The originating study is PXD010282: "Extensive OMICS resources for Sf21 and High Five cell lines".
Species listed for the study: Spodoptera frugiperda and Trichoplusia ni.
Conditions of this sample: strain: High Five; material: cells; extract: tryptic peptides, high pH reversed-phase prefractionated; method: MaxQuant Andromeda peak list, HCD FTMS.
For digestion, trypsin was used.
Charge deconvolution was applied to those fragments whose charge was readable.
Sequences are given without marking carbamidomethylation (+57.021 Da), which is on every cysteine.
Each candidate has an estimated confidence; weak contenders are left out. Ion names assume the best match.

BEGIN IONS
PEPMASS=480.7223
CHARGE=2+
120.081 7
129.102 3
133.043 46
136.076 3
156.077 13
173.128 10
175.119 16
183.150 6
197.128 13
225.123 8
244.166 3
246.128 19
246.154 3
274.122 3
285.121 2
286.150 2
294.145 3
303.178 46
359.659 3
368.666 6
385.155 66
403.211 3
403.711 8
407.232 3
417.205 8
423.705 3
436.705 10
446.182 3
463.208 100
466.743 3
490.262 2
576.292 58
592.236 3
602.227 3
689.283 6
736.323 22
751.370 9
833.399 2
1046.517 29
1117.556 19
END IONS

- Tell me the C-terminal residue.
  R = arginine.

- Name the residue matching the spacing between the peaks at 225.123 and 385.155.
  Observed difference: 160.032. Matching residue: cysteine (C) with carbamidomethylation. Residue mass: 160.031.

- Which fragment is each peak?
  m/z 463.208: y4
m/z 385.155: b3
m/z 576.292: y5
m/z 303.178: y3
m/z 133.043: immonium C(cam)
m/z 736.323: y6
m/z 246.128: internal LC-CO
m/z 175.119: y1
m/z 197.128: a2
m/z 225.123: b2
m/z 368.666: y6++
m/z 446.182: y4-NH3
m/z 246.154: y2
m/z 274.122: internal LC
m/z 286.150: y3-NH3

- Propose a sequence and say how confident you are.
  [Gln->pyro-Glu]-QLCLCGAR, probability 99%